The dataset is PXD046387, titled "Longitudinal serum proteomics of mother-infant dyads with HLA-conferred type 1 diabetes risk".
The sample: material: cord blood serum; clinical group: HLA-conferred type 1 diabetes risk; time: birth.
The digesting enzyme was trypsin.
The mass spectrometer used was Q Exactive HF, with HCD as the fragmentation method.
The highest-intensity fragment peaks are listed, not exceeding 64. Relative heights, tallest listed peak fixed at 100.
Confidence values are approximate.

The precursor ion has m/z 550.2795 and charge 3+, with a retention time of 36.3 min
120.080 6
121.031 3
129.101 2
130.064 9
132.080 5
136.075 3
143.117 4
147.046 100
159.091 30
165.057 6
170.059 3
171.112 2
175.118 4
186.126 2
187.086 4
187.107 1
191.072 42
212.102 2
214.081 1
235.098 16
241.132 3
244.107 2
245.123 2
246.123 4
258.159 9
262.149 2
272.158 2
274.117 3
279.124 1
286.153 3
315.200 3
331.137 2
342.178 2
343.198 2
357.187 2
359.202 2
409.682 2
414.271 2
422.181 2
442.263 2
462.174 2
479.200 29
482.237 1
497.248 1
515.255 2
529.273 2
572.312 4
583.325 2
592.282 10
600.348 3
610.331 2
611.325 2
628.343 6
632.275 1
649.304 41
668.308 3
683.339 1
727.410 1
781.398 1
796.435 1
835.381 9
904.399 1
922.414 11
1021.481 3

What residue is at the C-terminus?
Arginine, symbol R.

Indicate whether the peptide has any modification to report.
Yes, namely carbamidomethylation on C13.

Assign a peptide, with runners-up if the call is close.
{"WVATGIVSWGIGC(cam)SR": 0.99}

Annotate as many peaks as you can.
[(175.118, "y1"), (262.149, "y2"), (422.181, "y3"), (479.200, "y4"), (592.282, "y5"), (649.304, "y6"), (835.381, "y7"), (922.414, "y8"), (1021.481, "y9"), (286.153, "b2"), (357.187, "b3"), (515.255, "b5"), (628.343, "b6"), (727.410, "b7"), (245.123, "y2-NH3"), (462.174, "y4-NH3"), (632.275, "y6-NH3"), (409.682, "y7-NH3++"), (904.399, "y8-H2O"), (497.248, "b5-H2O"), (610.331, "b6-H2O"), (796.435, "b8-H2O"), (258.159, "a2"), (600.348, "a6"), (143.117, "internal VA-CO"), (171.112, "internal VA"), (187.107, "internal VS"), (244.107, "internal WG"), (246.123, "internal SW-CO"), (272.158, "internal VAT"), (274.117, "internal SW"), (331.137, "internal SWG"), (343.198, "internal ATGI"), (159.091, "imm. W")]

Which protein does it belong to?
Complement C1r subcomponent (C1R, P00736), residues 668 to 682.

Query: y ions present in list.
y1, y2, y3, y4, y5, y6, y7, y8 and y9.

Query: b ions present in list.
b2, b3, b5, b6 and b7.

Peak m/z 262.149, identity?
You are looking at y2 at m/z 262.149, which corresponds to the last 2 residues (SR), charge 1+.